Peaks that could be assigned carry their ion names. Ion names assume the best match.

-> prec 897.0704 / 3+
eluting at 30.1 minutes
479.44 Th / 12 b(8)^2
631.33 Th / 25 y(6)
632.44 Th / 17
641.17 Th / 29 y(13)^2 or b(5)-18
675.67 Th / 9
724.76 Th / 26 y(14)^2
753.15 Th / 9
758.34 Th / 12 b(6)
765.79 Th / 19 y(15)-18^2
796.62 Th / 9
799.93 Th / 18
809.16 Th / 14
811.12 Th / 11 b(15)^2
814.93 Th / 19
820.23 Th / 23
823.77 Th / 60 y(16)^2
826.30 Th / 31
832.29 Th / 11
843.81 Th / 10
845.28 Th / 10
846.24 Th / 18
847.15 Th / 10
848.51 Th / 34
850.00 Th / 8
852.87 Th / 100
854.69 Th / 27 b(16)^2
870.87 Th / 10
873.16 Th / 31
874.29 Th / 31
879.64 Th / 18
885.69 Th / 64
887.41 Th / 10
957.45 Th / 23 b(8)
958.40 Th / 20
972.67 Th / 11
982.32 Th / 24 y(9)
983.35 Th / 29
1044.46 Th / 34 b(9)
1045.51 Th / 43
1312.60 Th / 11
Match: [+229.1629]-ALSSAVQASPTS[+79.9663]PGGSPSS[+79.9663]PSSGQR 0.35; [+229.1629]-ALSSAVQASPTSPGGS[+79.9663]PSS[+79.9663]PSSGQR 0.30; [+229.1629]-ALSSAVQASPTS[+79.9663]PGGSPS[+79.9663]SPSSGQR 0.05

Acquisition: Material from Homo sapiens was analysed. Sample details: strain: HEK293T; material: cells; extract: phosphopeptide enrichment (Fe-NTA); fraction: 5. Digestion: trypsin. Instrument used: Orbitrap Fusion Lumos. Fragmentation used: CID. Fragment tolerance: 0.5 m/z.